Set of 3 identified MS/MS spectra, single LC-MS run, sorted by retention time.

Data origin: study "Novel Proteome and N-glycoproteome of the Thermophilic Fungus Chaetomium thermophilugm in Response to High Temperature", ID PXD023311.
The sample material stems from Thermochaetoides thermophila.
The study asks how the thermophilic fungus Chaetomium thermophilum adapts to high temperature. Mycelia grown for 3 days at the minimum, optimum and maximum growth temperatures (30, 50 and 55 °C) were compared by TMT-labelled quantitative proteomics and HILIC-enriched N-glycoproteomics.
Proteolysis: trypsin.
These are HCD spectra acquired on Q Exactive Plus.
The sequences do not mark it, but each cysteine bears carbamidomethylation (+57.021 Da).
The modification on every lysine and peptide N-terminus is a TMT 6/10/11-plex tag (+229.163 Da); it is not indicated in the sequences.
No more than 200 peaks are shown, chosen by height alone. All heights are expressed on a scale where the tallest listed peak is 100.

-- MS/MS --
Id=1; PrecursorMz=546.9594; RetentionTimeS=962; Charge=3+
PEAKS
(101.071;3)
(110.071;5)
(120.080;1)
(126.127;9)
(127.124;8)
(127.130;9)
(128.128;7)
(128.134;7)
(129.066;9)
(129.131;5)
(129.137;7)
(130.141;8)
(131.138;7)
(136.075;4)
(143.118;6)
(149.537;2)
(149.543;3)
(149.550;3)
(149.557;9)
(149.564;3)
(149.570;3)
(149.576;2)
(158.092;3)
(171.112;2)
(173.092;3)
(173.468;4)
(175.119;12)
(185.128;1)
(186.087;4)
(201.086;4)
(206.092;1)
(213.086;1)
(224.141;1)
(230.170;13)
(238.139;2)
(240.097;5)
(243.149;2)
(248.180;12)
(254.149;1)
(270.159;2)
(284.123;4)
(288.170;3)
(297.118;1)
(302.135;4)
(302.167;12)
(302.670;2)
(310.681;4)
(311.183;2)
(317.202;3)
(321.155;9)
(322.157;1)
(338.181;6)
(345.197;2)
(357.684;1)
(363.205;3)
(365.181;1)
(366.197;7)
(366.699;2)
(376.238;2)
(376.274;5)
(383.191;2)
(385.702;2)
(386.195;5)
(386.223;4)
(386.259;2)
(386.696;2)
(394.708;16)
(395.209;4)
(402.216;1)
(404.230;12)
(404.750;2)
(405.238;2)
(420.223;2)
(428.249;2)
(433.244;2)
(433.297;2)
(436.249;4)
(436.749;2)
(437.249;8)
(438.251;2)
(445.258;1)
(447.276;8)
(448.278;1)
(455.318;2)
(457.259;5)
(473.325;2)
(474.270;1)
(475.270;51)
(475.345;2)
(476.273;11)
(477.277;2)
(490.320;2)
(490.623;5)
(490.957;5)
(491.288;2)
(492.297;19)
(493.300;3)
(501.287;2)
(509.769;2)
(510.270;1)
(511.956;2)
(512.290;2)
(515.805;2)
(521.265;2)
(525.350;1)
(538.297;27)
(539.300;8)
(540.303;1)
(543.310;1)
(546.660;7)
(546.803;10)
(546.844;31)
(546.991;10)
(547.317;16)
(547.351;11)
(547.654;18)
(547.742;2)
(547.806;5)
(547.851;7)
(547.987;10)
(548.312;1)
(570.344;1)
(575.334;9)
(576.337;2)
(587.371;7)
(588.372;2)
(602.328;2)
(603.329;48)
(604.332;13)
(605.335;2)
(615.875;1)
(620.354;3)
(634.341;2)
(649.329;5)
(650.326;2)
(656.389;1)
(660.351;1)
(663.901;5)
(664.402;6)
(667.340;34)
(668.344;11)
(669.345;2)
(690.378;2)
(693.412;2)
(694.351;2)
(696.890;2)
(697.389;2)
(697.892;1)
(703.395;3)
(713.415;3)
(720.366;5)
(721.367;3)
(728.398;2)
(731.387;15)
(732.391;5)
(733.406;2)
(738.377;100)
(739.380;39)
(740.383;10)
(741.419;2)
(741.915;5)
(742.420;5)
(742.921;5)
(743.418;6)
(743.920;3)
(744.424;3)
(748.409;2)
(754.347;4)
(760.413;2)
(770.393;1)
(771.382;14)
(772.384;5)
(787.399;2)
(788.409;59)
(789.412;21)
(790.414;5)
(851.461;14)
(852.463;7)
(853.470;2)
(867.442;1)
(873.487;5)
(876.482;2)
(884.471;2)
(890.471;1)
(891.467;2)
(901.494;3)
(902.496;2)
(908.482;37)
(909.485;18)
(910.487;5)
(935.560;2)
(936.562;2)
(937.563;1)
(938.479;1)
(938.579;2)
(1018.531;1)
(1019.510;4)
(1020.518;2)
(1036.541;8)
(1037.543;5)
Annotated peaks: 175.119 = y1 +R | 338.181 = y2 +Y | 437.249 = y3 +V | 538.297 = y4 +T | 667.340 = y5 +E | 738.377 = y6 +A | 851.461 = y7 +I | 908.482 = y8 +G | 1036.541 = y9 +Q | 317.202 = b1 +S | 404.230 = b2 +S | 475.270 = b3 +A | 603.329 = b4 +Q | 731.387 = b5 +Q | 788.409 = b6 +G | 901.494 = b7 +I | 158.092 = y1-NH3 | 321.155 = y2-NH3 | 420.223 = y3-NH3 | 649.329 = y5-H2O | 720.366 = y6-H2O | 890.471 = y8-H2O | 1018.531 = y9-H2O | 1019.510 = y9-NH3 | 509.769 = y9-H2O++ | 386.223 = b2-H2O | 457.259 = b3-H2O | 770.393 = b6-H2O | 771.382 = b6-NH3 | 884.471 = b7-NH3 | 376.238 = a2 | 447.276 = a3 | 575.334 = a4 | 703.395 = a5 | 760.413 = a6 | 143.118 = GI-CO internal | 171.112 = GI internal | 173.092 = AE-CO internal | 185.128 = IA internal | 186.087 = QG internal | 201.086 = AE internal | 284.123 = AET-H2O internal | 302.135 = AET internal | 101.071 = imm Q | 136.075 = imm Y | 230.170 = whole tag | 126.127 = tag reporter | 127.124 = tag reporter | 127.130 = tag reporter | 128.128 = tag reporter | 128.134 = tag reporter | 129.131 = tag reporter | 129.137 = tag reporter | 130.141 = tag reporter | 131.138 = tag reporter | 322.157 = y2-NH3 M+1 | 438.251 = y3 M+1 | 448.278 = a3 M+1 | 476.273 = b3 M+1 | 477.277 = b3 M+2 | 510.270 = y9-H2O++ M+1 | 539.300 = y4 M+1 | 540.303 = y4 M+2 | 576.337 = a4 M+1 | 604.332 = b4 M+1 | 605.335 = b4 M+2 | 650.326 = y5-H2O M+1 | 668.344 = y5 M+1 | 669.345 = y5 M+2 | 721.367 = y6-H2O M+1 | 732.391 = b5 M+1 | 739.380 = y6 M+1 | 740.383 = y6 M+2 | 772.384 = b6-NH3 M+1 | 789.412 = b6 M+1 | 790.414 = b6 M+2 | 852.463 = y7 M+1 | 853.470 = y7 M+2 | 902.496 = b7 M+1 | 909.485 = y8 M+1 | 910.487 = y8 M+2 | 1020.518 = y9-NH3 M+1 | 1037.543 = y9 M+1
ID: SSAQQGIAETVYR
Match probability: 0.99
Alternative assignments: none
Precursor error: -0.7 ppm
Intensity explained: 64%
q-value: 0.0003
Measured neutral mass: 1637.856 Da

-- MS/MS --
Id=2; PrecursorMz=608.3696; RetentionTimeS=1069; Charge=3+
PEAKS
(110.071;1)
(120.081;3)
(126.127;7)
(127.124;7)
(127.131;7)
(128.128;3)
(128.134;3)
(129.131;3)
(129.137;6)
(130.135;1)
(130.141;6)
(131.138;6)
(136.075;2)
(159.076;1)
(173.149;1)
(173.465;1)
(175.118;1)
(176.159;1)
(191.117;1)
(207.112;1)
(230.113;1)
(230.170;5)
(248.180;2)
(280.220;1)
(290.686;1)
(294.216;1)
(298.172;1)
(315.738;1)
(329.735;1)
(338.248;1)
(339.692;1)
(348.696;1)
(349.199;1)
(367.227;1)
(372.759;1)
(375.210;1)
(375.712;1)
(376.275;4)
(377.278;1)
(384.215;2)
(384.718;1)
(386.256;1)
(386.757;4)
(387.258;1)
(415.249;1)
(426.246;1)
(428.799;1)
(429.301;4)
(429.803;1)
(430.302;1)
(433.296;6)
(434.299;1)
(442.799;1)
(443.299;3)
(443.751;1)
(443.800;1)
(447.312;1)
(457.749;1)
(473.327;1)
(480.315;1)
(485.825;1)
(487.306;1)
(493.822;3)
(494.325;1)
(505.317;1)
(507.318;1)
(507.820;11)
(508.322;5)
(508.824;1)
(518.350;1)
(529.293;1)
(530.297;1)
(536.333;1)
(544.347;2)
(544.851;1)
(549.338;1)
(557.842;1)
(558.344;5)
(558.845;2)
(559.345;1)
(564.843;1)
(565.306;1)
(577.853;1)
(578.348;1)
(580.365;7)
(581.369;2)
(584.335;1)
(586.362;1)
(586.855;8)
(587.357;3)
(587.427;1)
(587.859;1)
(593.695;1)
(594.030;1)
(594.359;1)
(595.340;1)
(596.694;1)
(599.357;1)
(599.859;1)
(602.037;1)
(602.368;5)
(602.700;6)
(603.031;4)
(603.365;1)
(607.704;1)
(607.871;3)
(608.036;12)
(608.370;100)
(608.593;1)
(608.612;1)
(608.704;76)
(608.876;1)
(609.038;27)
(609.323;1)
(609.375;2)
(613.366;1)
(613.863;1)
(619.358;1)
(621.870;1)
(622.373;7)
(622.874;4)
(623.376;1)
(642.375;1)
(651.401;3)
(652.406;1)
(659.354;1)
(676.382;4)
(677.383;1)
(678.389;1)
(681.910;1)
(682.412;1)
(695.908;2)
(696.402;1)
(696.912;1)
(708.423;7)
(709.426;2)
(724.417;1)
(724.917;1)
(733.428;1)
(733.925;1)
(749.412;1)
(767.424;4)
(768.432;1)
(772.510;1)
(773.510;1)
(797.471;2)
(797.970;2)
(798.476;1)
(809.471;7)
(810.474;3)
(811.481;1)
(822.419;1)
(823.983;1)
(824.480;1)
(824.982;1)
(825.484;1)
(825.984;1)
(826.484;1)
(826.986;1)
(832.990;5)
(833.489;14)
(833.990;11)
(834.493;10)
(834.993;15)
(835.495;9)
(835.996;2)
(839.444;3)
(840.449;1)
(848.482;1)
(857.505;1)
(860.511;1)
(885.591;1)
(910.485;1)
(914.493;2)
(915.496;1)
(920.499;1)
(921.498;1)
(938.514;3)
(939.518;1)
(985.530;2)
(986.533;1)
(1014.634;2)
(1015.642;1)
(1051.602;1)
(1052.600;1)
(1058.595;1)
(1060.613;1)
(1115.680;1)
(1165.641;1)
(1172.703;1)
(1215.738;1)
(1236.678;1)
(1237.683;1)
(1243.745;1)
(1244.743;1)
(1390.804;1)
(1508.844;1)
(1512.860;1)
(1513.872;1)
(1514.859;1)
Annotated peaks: 376.275 = y1 +K | 433.296 = y2 +G | 580.365 = y3 +F | 290.686 = y3++ | 651.401 = y4 +A | 708.423 = y5 +G | 809.471 = y6 +T | 938.514 = y7 +E | 1051.602 = y8 +L | 1165.641 = y9 +N | 1236.678 = y10 +A | 587.427 = b1 +K | 294.216 = b1++ | 329.735 = b2++ +A | 772.510 = b3 +N | 386.757 = b3++ | 885.591 = b4 +L | 443.299 = b4++ | 1014.634 = b5 +E | 507.820 = b5++ | 1115.680 = b6 +T | 558.344 = b6++ | 1172.703 = b7 +G | 586.855 = b7++ | 1243.745 = b8 +A | 622.373 = b8++ | 1390.804 = b9 +F | 695.908 = b9++ | 724.417 = b10++ +G | 920.499 = y7-H2O | 549.338 = b6-H2O++ | 577.853 = b7-H2O++ | 613.366 = b8-H2O++ | 1215.738 = a8 | 602.368 = precursor-H2O+++ | 602.700 = precursor-NH3+++ | 608.370 = precursor+++ | 159.076 = TG internal | 230.113 = TGA internal | 120.081 = imm F | 230.170 = whole tag | 126.127 = tag reporter | 127.124 = tag reporter | 127.131 = tag reporter | 128.128 = tag reporter | 128.134 = tag reporter | 129.131 = tag reporter | 129.137 = tag reporter | 130.135 = tag reporter | 130.141 = tag reporter | 131.138 = tag reporter | 377.278 = y1 M+1 | 387.258 = b3++ M+1 | 434.299 = y2 M+1 | 443.800 = b4++ M+1 | 508.322 = b5++ M+1 | 508.824 = b5++ M+2 | 558.845 = b6++ M+1 | 559.345 = b6++ M+2 | 581.369 = y3 M+1 | 587.357 = b7++ M+1 | 587.859 = b7++ M+2 | 603.031 = precursor-NH3+++ M+1 | 603.365 = precursor-NH3+++ M+2 | 608.704 = precursor+++ M+1 | 609.038 = precursor+++ M+2 | 609.375 = precursor+++ M+3 | 613.863 = b8-H2O++ M+1 | 622.874 = b8++ M+1 | 623.376 = b8++ M+2 | 652.406 = y4 M+1 | 709.426 = y5 M+1 | 724.917 = b10++ M+1 | 773.510 = b3 M+1 | 810.474 = y6 M+1 | 811.481 = y6 M+2 | 921.498 = y7-H2O M+1 | 939.518 = y7 M+1 | 1015.642 = b5 M+1 | 1052.600 = y8 M+1 | 1237.683 = y10 M+1 | 1244.743 = b8 M+1
ID: KANLETGAFGK
Match probability: 0.99
Alternative assignments: none
Precursor error: -2.8 ppm
Intensity explained: 69%
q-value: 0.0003
Measured neutral mass: 1822.087 Da
Likely also present: HIDTAFAYGNEK (3+, m/z 608.66): 480.315 = b2 | 505.317 = y2 | 595.340 = b3 | 619.358 = y3 | 676.382 = y4 | 767.424 = b5 | 839.444 = y5 | 910.485 = y6 | 914.493 = b6 | 985.530 = b7

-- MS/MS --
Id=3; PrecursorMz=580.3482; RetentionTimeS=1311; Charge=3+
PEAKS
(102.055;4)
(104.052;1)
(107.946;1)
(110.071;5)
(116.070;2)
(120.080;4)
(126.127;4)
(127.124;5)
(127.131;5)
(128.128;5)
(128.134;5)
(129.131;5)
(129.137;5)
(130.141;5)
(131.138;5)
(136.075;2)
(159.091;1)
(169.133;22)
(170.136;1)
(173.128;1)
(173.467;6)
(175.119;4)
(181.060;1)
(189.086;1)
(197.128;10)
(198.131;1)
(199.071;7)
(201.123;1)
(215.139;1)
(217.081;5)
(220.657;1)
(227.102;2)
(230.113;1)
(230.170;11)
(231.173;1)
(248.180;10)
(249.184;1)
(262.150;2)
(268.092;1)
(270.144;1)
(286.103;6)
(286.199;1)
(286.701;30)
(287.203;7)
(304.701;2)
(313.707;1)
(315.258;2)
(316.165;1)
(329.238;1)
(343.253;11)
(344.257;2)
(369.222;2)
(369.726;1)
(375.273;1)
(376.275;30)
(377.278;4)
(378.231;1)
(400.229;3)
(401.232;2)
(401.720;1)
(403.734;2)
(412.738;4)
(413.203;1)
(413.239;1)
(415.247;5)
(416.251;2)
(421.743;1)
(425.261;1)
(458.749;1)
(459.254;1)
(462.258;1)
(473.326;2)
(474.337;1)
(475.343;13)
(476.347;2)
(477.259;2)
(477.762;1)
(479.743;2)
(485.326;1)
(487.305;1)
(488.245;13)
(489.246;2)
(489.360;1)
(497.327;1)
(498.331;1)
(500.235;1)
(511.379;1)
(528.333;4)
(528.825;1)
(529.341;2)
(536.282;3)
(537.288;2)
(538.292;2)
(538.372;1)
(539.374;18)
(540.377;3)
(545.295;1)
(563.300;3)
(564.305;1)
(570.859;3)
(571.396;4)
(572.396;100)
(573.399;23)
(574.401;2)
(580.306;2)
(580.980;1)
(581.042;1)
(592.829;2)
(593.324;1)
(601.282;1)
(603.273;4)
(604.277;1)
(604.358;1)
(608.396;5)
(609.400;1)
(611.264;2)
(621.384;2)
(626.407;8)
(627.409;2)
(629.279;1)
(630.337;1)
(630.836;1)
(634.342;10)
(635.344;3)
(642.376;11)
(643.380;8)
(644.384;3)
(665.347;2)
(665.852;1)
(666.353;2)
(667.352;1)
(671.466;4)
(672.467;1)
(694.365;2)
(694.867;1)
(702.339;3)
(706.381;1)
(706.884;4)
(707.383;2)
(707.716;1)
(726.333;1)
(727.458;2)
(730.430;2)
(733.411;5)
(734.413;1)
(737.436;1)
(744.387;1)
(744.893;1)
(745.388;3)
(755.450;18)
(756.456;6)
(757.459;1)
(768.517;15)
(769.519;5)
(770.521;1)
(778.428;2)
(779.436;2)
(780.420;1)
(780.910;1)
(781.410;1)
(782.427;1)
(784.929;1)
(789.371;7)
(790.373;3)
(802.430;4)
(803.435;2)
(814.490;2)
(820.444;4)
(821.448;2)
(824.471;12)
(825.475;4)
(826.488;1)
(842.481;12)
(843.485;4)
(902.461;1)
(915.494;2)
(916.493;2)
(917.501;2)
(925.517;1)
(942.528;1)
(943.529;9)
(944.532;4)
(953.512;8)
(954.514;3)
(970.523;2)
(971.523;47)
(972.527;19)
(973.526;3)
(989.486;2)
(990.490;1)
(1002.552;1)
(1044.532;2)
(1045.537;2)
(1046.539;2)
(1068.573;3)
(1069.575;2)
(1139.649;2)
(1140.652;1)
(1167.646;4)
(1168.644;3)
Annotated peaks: 376.275 = y1 +K | 475.343 = y2 +V | 572.396 = y3 +P | 286.701 = y3++ | 671.466 = y4 +V | 768.517 = y5 +P | 343.253 = b1 +L | 539.374 = b3 +PV | 626.407 = b4 +S | 755.450 = b5 +E | 842.481 = b6 +S | 971.523 = b7 +E | 1068.573 = b8 +P | 1167.646 = b9 +V | 608.396 = b4-H2O | 737.436 = b5-H2O | 824.471 = b6-H2O | 953.512 = b7-H2O | 315.258 = a1 | 511.379 = a3 | 727.458 = a5 | 814.490 = a6 | 943.529 = a7 | 1139.649 = a9 | 169.133 = PV-CO internal | 189.086 = SE-CO internal | 197.128 = PV internal | 199.071 = SE-H2O internal | 217.081 = SE internal | 227.102 = EP internal | 413.203 = PVSE internal | 500.235 = PVSES internal | 629.279 = PVSESE internal | 102.055 = imm E | 230.170 = whole tag | 126.127 = tag reporter | 127.124 = tag reporter | 127.131 = tag reporter | 128.128 = tag reporter | 128.134 = tag reporter | 129.131 = tag reporter | 129.137 = tag reporter | 130.141 = tag reporter | 131.138 = tag reporter | 170.136 = PV-CO internal M+1 | 198.131 = PV internal M+1 | 231.173 = whole tag M+1 | 287.203 = y3++ M+1 | 344.257 = b1 M+1 | 377.278 = y1 M+1 | 476.347 = y2 M+1 | 540.377 = b3 M+1 | 573.399 = y3 M+1 | 574.401 = y3 M+2 | 609.400 = b4-H2O M+1 | 627.409 = b4 M+1 | 672.467 = y4 M+1 | 756.456 = b5 M+1 | 757.459 = b5 M+2 | 769.519 = y5 M+1 | 770.521 = y5 M+2 | 825.475 = b6-H2O M+1 | 843.485 = b6 M+1 | 944.532 = a7 M+1 | 954.514 = b7-H2O M+1 | 972.527 = b7 M+1 | 973.526 = b7 M+2 | 1069.575 = b8 M+1 | 1140.652 = a9 M+1 | 1168.644 = b9 M+1
ID: LPVSESEPVPVK
Match probability: 0.99
Alternative assignments: none
Precursor error: -3.1 ppm
Intensity explained: 67%
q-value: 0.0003
Measured neutral mass: 1738.023 Da